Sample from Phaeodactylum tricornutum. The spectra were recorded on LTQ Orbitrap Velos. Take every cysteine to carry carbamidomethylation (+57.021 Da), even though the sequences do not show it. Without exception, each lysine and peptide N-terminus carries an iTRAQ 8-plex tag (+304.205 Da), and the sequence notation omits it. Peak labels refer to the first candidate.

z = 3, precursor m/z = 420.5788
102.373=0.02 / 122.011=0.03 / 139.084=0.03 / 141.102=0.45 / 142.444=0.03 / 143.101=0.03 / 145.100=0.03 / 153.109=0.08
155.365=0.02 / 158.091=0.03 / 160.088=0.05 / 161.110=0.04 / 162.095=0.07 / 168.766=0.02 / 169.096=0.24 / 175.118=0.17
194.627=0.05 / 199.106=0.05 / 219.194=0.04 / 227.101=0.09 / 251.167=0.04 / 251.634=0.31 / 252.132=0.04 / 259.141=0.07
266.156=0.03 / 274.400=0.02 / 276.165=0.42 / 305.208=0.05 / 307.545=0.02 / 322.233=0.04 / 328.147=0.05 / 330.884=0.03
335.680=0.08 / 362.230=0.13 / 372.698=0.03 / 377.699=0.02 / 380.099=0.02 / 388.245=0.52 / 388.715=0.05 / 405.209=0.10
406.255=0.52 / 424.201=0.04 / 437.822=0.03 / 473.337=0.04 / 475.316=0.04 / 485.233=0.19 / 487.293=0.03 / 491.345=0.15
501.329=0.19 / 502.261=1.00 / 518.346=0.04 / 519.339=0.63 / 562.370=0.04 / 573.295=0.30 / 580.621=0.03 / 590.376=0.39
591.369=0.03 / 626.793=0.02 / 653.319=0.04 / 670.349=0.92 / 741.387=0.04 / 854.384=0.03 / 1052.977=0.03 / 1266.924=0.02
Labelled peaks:
175.118  y1 +R
276.165  y2 +T
405.209  y3 +E
502.261  y4 +P
251.634  y4^2
573.295  y5 +A
670.349  y6 +P
335.680  y6^2
741.387  y7 +A
406.255  b1 +T
519.339  b2 +L
590.376  b3 +A
158.091  y1-NH3
259.141  y2-NH3
485.233  y4-NH3
653.319  y6-NH3
501.329  b2-H2O
491.345  a2
141.102  internal AP-CO
169.096  internal AP
199.106  internal PE-CO
227.101  internal PE
328.147  internal PET
305.208  cleaved tag
252.132  y4^2 M+1
Matches:
1. TLAPAPETR (firm)
Molecular formula: C48[13C]7H94N15[15N]O17
Calculated monoisotopic mass: 1258.7188 Da
Precursor error: -3.4 ppm
Share of listed intensity explained: 77%
Neutral mass: 1258.715 Da
Order not fixed by the main ion series: none